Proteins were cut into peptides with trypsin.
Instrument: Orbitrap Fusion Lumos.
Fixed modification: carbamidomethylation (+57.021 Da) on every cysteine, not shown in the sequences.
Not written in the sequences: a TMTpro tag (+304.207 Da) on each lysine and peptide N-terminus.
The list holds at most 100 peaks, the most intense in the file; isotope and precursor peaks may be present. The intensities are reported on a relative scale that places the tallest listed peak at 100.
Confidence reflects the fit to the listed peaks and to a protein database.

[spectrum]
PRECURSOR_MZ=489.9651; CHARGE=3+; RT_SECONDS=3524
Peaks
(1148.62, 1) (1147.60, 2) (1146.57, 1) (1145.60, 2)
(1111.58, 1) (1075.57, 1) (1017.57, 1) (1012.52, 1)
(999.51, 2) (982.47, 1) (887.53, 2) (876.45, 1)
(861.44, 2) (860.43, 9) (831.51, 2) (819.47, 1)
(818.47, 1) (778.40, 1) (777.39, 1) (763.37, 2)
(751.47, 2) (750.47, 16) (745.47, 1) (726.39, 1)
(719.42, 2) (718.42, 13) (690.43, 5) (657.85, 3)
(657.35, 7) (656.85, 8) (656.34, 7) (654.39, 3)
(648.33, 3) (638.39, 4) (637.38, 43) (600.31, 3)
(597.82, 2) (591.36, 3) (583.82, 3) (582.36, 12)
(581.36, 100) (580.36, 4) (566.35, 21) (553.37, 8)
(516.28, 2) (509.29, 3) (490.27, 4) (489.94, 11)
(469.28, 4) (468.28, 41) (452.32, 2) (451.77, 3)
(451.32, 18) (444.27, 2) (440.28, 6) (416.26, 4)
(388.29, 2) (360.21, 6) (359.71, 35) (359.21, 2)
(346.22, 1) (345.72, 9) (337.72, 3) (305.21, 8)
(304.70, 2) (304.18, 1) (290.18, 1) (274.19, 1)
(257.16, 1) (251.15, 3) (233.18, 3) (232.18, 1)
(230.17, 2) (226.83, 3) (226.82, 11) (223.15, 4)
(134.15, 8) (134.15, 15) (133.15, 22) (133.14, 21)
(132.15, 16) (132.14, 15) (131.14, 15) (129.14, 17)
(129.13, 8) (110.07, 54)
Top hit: YLHLADK 0.99
Calculated monoisotopic mass: 1466.8742 Da; Bonds covered: 6 of 6; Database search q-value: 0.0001; Measured neutral mass: 1466.873 Da
Explained peaks: 110.07 imm H, 129.13 reporter, 129.14 reporter, 131.14 reporter, 132.14 reporter, 132.15 reporter, 133.14 reporter, 133.15 reporter, 134.15 reporter, 134.15 reporter, 223.15 LH-CO internal, 251.15 LH internal, 305.21 intact tag, 359.71 b3 2+, 360.21 b3 2+ isotope, 416.26 b4 2+, 440.28 a1, 444.27 y5 2+, 451.32 y1, 451.77 b5 2+, 452.32 y1 isotope, 468.28 b1, 469.28 b1 isotope, 509.29 b6 2+, 553.37 a2, 566.35 y2, 581.36 b2, 582.36 b2 isotope, 637.38 y3, 638.39 y3 isotope, 690.43 a3, 718.42 b3, 719.42 b3 isotope, 750.47 y4, 751.47 y4 isotope, 831.51 b4, 887.53 y5, 1017.57 b6